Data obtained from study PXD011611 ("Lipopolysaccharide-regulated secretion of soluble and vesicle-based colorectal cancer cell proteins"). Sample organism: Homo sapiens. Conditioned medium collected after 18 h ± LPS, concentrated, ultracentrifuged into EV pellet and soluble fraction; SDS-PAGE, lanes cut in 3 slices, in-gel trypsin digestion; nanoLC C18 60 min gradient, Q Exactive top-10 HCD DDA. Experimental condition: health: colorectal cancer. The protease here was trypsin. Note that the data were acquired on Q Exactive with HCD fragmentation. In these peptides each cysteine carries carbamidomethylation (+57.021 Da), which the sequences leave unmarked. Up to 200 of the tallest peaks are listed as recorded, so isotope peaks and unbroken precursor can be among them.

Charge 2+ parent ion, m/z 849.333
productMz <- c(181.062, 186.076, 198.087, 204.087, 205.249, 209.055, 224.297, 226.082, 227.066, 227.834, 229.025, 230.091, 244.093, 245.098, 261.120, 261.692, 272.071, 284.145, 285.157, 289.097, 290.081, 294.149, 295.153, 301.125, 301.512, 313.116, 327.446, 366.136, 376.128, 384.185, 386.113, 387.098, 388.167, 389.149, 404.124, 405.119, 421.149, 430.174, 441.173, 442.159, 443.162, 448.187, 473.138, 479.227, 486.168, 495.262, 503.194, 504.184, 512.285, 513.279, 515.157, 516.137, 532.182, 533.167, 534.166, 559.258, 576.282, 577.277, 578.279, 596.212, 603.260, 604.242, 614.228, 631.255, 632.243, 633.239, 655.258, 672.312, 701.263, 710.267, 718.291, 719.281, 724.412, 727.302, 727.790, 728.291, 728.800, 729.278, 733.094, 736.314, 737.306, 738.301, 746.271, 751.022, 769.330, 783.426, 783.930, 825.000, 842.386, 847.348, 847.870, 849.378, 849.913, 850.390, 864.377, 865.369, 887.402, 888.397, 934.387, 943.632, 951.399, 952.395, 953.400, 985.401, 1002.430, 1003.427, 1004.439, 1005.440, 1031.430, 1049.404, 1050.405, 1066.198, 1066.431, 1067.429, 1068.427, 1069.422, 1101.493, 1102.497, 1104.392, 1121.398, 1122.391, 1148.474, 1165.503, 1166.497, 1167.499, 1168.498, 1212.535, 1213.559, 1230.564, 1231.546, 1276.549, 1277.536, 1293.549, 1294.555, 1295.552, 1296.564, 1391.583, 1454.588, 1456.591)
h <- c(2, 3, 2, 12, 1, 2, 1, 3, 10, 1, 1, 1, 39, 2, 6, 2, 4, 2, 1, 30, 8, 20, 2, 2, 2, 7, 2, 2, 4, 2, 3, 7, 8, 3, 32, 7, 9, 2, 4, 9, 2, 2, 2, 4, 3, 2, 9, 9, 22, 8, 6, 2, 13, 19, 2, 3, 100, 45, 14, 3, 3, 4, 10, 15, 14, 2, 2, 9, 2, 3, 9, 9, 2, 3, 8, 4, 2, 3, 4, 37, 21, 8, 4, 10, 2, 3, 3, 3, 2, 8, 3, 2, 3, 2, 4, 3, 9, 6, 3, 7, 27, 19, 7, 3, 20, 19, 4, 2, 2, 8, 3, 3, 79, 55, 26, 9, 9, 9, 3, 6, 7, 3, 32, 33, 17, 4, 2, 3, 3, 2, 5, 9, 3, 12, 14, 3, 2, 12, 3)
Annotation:
* 294.149 = y2 +M(+15.99)K
* 479.227 = y4 +GQ
* 576.282 = y5 +P
* 736.314 = y6 +C
* 864.377 = y7 +Q
* 951.399 = y8 +S
* 1066.431 = y9 +D
* 1165.503 = y10 +V
* 1294.555 = y11 +Q(+0.98)
* 1454.588 = y12 +C
* 727.790 = y12 2+
* 244.093 = b2 +DQ
* 404.124 = b3 +C
* 533.167 = b4 +Q(+0.98)
* 632.243 = b5 +V
* 1122.391 = b9
* 512.285 = y5-CH4SO
* 559.258 = y5-NH3
* 672.312 = y6-CH4SO
* 719.281 = y6-NH3
* 847.348 = y7-NH3
* 887.402 = y8-CH4SO
* 934.387 = y8-NH3
* 1002.430 = y9-CH4SO
* 1049.404 = y9-NH3
* 1148.474 = y10-NH3
* 226.082 = b2-H2O
* 227.066 = b2-NH3
* 386.113 = b3-H2O
* 387.098 = b3-NH3
* 515.157 = b4-H2O
* 516.137 = b4-NH3
* 614.228 = b5-H2O
* 376.128 = a3
* 604.242 = a5
* 289.097 = internal QC
* 290.081 = internal CQ(+0.98)
* 389.149 = internal CQ(+0.98)V
* 430.174 = internal PGQM(+15.99)
* 245.098 = b2 isotope
* 295.153 = y2 isotope
* 534.166 = b4 isotope
* 728.291 = y12 2+ isotope
* 952.395 = y8 isotope
* 953.400 = y8 2nd isotope
* 1003.427 = y9-CH4SO isotope
* 1004.439 = y9-CH4SO 2nd isotope
* 1005.440 = y9-CH4SO 3rd isotope
* 1050.405 = y9-NH3 isotope
* 1067.429 = y9 isotope
* 1068.427 = y9 2nd isotope
* 1069.422 = y9 3rd isotope
* 1166.497 = y10 isotope
* 1167.499 = y10 2nd isotope
* 1168.498 = y10 3rd isotope
* 1295.552 = y11 isotope
* 1296.564 = y11 2nd isotope
Ranking:
- DQCQ(+0.98)VDSQCPGQM(+15.99)K - 0.98
Chemical formula: C64H104N20O28S3
Cleavages seen: 10 of 13
Protein's organism: Homo sapiens
Neutral mass: 1696.651 Da
Residues whose order the peaks leave open: D1-Q2, G11-Q12, M13-K14